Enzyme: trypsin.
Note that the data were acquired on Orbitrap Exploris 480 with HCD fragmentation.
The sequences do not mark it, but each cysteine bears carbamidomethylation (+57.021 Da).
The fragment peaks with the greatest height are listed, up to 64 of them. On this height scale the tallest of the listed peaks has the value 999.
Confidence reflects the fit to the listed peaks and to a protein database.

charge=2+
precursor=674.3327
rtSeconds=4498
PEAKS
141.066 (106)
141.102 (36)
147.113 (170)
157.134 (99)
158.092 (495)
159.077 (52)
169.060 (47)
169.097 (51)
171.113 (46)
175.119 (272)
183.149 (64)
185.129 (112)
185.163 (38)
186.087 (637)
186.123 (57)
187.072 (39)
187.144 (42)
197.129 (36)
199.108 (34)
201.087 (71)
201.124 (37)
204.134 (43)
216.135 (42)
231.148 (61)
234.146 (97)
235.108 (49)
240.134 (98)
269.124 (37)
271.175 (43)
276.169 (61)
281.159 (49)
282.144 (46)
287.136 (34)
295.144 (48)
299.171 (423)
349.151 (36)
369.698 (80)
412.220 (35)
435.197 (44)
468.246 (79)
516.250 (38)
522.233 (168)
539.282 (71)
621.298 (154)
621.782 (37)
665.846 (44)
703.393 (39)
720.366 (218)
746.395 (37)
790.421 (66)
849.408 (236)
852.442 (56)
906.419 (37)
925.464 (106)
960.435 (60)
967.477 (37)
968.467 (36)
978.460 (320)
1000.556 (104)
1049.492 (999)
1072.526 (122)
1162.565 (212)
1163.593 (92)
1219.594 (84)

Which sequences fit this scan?
NAIAEEVVSMER
Reliability: 99%

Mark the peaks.
175.119 y1 | 435.197 y3 | 522.233 y4 | 621.298 y5 | 720.366 y6 | 849.408 y7 | 978.460 y8 | 1049.492 y9 | 1162.565 y10 | 186.087 b2 | 299.171 b3 | 287.136 y2-NH3 | 960.435 y8-H2O | 516.250 y9-H2O²⁺ | 169.060 b2-NH3 | 281.159 b3-H2O | 282.144 b3-NH3 | 158.092 a2 | 271.175 a3 | 157.134 int. AI-CO | 185.129 int. AI | 201.087 int. AE

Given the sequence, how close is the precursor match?
That is an error of +0.6 ppm, since the calculated m/z is 674.3323.

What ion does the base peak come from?
The peak at m/z 1049.492 is the ion y9, which here means the last 9 residues (AEEVVSMER), charge 1+.

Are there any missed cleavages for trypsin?
None.